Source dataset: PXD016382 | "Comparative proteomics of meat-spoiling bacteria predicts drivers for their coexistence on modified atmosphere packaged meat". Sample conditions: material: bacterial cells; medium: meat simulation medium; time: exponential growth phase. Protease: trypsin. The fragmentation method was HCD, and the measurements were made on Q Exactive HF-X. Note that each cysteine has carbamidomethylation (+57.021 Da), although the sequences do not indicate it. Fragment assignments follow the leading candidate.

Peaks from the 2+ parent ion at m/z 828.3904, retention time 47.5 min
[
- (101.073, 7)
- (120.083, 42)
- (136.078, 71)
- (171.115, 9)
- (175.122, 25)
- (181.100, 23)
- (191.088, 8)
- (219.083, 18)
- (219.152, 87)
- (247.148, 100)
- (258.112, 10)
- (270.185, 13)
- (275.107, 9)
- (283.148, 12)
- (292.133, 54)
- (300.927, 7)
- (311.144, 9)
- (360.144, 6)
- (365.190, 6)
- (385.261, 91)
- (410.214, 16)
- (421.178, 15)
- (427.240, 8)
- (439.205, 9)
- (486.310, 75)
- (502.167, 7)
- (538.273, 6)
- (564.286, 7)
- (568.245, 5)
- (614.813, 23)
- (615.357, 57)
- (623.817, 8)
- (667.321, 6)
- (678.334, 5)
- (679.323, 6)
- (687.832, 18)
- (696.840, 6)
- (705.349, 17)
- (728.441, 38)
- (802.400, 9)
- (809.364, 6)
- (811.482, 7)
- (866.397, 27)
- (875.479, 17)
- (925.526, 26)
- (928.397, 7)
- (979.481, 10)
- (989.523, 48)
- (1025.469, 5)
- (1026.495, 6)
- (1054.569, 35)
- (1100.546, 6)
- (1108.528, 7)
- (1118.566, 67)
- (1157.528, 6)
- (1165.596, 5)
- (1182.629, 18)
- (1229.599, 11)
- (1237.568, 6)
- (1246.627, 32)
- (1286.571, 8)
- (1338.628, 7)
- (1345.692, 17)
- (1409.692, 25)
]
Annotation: 175.12: y1, 564.29: y4, 678.33: y5, 809.36: y6, 866.40: y7, 979.48: y8, 1108.53: y9, 1237.57: y10, 1338.63: y11, 219.08: b2, 802.40: y7-CH4SO, 191.09: a2
First choice: SMVTEEIGMNEM[Oxidation]IR
Probability correct: 90%
Calculated mass: 1654.7365 Da
Mass error: +18.0 ppm
Matched intensity: 10%
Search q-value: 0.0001
Protein match: Component of an iron-sulfur oxidase (lutB, A0A1D2KNF7)
Species: Brochothrix thermosphacta
Residues whose order the peaks leave open: S1-M2, E11-I13